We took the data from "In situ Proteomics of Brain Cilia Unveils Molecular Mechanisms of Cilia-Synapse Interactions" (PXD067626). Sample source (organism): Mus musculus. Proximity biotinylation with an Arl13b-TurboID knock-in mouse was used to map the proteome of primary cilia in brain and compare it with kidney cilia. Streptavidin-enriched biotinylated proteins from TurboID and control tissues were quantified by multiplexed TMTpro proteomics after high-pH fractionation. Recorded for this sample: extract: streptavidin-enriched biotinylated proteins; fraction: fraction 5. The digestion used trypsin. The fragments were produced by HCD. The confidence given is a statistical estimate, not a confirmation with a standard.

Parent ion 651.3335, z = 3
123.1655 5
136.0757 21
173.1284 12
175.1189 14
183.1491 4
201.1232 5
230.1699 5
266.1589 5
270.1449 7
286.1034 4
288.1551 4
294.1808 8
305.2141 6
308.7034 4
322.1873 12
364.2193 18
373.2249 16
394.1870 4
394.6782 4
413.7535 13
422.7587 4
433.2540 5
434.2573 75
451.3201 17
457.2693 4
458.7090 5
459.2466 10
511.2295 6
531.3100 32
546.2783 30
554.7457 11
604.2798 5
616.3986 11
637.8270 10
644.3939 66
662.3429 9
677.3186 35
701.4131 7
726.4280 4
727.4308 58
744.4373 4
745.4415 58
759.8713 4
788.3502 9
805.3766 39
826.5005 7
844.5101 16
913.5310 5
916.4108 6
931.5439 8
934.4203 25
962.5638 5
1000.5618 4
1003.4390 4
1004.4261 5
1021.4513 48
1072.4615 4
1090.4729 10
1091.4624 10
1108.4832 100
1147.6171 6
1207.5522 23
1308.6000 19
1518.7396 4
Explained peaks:
175.12,y1
322.19,y2
459.25,y3
546.28,y4
677.32,y5
805.38,y6
934.42,y7
1021.45,y8
511.23,y8²⁺
1108.48,y9
554.75,y9²⁺
1207.55,y10
604.28,y10²⁺
1308.60,y11
1518.74,y13
759.87,y13²⁺
434.26,b1
531.31,b2
644.39,b3
745.44,b4
844.51,b5
931.54,b6
1147.62,b8
788.35,y6-NH3
394.19,y6-H2O²⁺
394.68,y6-NH3²⁺
916.41,y7-H2O
458.71,y7-H2O²⁺
1003.44,y8-H2O
1004.43,y8-NH3
1090.47,y9-H2O
1091.46,y9-NH3
727.43,b4-H2O
826.50,b5-H2O
913.53,b6-H2O
1000.56,b7-H2O
616.40,a3
173.13,int TV-CO
201.12,int TV
270.14,int TVS-H2O
288.16,int TVS
305.21,intact tag
Plausible peptides:
#1 [+304.2071]-EPITVSSEQMSHFR | 0.99
Molecular formula: C78[13C]7H135N21[15N]2O27S
Monoisotopic mass: 1950.9794 Da
Protein: Carbonic anhydrase 2 (Ca2, P00920)
Position in protein: 213-226
Taxon: Mus musculus
Observed mass: 1950.979 Da